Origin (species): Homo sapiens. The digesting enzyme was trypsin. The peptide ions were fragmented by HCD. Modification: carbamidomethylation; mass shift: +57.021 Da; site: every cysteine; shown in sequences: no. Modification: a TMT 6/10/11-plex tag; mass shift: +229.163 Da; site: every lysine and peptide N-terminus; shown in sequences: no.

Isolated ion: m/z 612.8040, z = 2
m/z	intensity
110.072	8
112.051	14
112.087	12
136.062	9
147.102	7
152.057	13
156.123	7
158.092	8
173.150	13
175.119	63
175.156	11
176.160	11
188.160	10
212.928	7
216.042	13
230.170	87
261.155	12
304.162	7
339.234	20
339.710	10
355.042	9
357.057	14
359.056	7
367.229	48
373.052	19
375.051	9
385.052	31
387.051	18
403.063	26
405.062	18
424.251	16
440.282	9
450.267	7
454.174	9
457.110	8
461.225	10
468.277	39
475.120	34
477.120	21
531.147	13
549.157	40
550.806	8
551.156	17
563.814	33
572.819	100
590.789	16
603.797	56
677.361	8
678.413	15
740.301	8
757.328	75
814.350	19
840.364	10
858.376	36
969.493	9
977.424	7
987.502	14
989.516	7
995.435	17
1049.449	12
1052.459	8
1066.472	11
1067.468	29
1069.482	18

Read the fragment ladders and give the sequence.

The precursor m/z of 612.8040 at charge 2+ translates to a neutral mass of 1223.593 Da.

y ions, from the C-terminus, starting at water plus a proton (19.018):
y1 175.119: +156.101 = R
y2 304.162: +129.043 = E
y? 757.328: +453.166 = an open gap
y? 858.376: +101.048 = T
The whole peptide (MH+) lies 366.22 above the last y ion, matching H with the terminal +229.16

Reading the b ions from the N-terminus, with a proton (1.007) as the start:
b1 367.229: +366.222 = H with the terminal +229.16
b2 468.277: +101.048 = T
b4 678.413: +210.136 = a gap, perhaps L/I + P
Gap from the last b ion to MH+ - H2O: 528.18 = an open gap

The complement of y 304.162 lies 243.03 from b 678.413: Y(+79.97)

From these steps alone: HT(210.136 Da)Y(+79.97)ER.

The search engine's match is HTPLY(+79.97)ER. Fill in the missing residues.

Gap 210.136 -> PL (210.137)
Total: 1223.590 Da calculated, 1223.593 Da from the precursor.

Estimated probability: 99%
Peak labels: imm H = 110.072 | imm R-NH3 = 112.087 | y1-NH3+ = 158.092 | y1+ = 175.119 | imm Y(ph) = 216.042 | cleaved tag = 230.170 | y2+ = 304.162 | a1+ = 339.234 | b4++ = 339.710 | b1+ = 367.229 | a2+ = 440.282 | b2-H2O+ = 450.267 | internal-PLY(+79.97) = 454.174 | b5++ = 461.225 | b2+ = 468.277 | prec-H3PO4++ = 563.814 | prec-H2O++ = 603.797 | b4+ = 678.413 | y5-NH3+ = 740.301 | y5+ = 757.328 | y6-H2O+ = 840.364 | y6+ = 858.376